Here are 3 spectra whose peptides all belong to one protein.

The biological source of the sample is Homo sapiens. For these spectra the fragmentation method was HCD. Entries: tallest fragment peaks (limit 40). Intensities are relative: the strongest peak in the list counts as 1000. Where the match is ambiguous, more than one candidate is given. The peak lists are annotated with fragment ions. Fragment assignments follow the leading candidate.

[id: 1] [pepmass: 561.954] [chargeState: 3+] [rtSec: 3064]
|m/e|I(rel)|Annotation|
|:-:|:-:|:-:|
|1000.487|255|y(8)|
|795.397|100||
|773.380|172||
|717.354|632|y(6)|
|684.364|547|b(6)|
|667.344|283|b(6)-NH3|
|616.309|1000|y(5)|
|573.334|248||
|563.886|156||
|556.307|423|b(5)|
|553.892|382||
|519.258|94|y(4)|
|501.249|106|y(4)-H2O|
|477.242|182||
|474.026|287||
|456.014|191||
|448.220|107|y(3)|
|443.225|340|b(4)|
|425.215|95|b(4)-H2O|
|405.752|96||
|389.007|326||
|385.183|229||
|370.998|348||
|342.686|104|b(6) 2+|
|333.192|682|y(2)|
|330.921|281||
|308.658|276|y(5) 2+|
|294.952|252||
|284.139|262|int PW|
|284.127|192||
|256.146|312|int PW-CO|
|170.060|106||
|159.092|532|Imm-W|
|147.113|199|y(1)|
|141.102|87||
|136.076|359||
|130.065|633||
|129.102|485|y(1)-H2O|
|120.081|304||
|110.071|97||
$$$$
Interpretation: KGQELQPWTPADWK (confidence 99%)

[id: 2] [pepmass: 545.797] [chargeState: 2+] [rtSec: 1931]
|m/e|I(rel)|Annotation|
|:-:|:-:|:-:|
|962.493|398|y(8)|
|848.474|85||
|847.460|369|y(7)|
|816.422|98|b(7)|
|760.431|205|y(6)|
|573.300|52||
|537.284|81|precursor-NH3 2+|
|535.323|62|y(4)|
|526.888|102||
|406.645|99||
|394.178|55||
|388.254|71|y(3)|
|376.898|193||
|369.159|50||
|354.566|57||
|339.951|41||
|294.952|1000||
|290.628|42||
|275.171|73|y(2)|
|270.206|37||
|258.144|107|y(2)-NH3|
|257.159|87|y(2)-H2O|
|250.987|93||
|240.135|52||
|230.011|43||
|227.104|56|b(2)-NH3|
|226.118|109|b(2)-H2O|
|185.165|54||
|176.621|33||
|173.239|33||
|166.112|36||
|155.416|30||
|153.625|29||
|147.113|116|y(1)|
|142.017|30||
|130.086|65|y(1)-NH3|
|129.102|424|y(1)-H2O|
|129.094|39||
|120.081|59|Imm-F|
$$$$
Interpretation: KDSPQFLQK (confidence 99%)

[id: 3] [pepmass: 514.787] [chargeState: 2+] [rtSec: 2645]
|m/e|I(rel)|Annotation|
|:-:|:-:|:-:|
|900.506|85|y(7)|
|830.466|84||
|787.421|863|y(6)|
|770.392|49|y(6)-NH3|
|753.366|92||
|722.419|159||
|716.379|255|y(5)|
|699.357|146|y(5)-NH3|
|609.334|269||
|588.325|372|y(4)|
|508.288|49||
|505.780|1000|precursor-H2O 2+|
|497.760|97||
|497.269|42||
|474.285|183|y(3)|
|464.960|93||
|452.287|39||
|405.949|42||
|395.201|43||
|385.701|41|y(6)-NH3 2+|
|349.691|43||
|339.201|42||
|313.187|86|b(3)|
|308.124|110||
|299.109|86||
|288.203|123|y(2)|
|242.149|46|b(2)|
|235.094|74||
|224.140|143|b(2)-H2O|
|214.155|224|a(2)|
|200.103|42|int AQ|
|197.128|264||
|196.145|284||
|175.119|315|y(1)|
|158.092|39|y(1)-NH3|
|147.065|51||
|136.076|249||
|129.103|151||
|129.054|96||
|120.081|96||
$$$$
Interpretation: QLAQNWIR (confidence 99%)

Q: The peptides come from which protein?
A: Trehalase (TREH, O43280).

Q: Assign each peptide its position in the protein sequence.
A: KGQELQPWTPADWK (97-110), KDSPQFLQK (110-118), QLAQNWIR (493-500).

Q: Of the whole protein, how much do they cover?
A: 5% of the sequence (30 out of 583 residues).